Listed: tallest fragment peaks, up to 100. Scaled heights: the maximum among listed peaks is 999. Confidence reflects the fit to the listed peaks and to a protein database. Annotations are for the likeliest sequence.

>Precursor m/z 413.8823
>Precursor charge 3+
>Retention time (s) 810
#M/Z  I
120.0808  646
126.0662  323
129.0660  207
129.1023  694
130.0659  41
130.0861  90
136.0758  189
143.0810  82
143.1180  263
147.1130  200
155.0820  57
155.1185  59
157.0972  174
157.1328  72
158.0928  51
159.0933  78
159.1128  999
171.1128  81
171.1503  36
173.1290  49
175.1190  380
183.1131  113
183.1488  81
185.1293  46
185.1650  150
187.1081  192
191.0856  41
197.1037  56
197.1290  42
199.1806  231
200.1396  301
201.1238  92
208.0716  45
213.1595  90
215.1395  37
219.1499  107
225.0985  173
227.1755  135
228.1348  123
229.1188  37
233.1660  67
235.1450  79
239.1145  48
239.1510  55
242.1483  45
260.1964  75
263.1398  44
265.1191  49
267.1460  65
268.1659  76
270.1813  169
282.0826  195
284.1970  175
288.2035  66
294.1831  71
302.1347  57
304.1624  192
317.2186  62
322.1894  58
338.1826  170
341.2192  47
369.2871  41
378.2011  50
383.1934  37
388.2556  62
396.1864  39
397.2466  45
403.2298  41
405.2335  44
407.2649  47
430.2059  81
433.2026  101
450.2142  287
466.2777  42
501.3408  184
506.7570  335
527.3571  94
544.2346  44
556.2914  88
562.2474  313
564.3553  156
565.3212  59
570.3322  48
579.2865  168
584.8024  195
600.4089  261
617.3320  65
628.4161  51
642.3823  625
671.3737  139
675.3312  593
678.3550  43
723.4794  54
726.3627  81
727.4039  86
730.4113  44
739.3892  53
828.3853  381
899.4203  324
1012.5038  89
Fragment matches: [(175.1190, "y1+ +R"), (304.1624, "y2+ +E"), (433.2026, "y3+ +E"), (562.2474, "y4+ +E"), (675.3312, "y5+ +L"), (828.3853, "y6+ +H[Oxidation]"), (899.4203, "y7+ +A"), (450.2142, "y7++"), (1012.5038, "y8+ +L"), (506.7570, "y8++"), (556.2914, "y9++ +V"), (584.8024, "y10++ +G"), (129.0660, "b2+ +AG"), (228.1348, "b3+ +V"), (341.2192, "b4+ +L"), (158.0928, "y1-NH3+"), (544.2346, "y4-H2O+"), (200.1396, "a3+"), (270.1813, "int(GVL)"), (284.1970, "int(VLA)"), (338.1826, "int(LAH[Oxidation])"), (396.1864, "int(H[Oxidation]LE)")]
First choice: AGVLAH[Oxidation]LEEER 90%
Mods: oxidation on H6
Precursor error: -0.4 ppm
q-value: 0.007

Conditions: Sample details: strain: H9c2. Digestion enzyme: trypsin. Fragmentation | HCD.